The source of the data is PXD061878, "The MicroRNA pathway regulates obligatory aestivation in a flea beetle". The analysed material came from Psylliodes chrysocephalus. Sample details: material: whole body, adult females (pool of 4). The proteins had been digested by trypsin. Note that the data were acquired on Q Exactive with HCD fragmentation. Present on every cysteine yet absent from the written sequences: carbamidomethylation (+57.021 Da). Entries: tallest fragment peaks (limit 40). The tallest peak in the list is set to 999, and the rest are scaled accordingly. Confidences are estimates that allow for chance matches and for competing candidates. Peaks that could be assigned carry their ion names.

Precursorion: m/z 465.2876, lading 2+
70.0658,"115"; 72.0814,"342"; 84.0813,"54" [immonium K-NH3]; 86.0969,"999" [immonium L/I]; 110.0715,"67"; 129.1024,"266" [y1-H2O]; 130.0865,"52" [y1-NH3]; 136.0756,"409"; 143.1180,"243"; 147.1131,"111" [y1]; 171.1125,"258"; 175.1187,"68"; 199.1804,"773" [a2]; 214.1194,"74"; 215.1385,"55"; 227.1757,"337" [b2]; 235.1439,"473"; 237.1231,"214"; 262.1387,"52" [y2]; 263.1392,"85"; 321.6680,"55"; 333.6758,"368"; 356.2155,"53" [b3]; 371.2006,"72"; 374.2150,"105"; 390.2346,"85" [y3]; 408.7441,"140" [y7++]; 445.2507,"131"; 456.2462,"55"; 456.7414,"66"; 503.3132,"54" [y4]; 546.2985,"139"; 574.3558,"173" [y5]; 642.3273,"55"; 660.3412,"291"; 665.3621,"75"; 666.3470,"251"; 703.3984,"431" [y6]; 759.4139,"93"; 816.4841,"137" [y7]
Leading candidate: ILEAIKDK, almost certain, 99%
Monoisotopic mass: 928.5593 Da
Mass error: +1.4 ppm
Intensity explained: 47%
Protein: Cytochrome c oxidase subunit 5A, mitochondrial (PSYICH_LOCUS12015, A0A9P0GJI6)
Protein positions: 98-105
Organism: Psylliodes chrysocephalus
Measured neutral mass: 928.561 Da
Order not shown by the fragments: none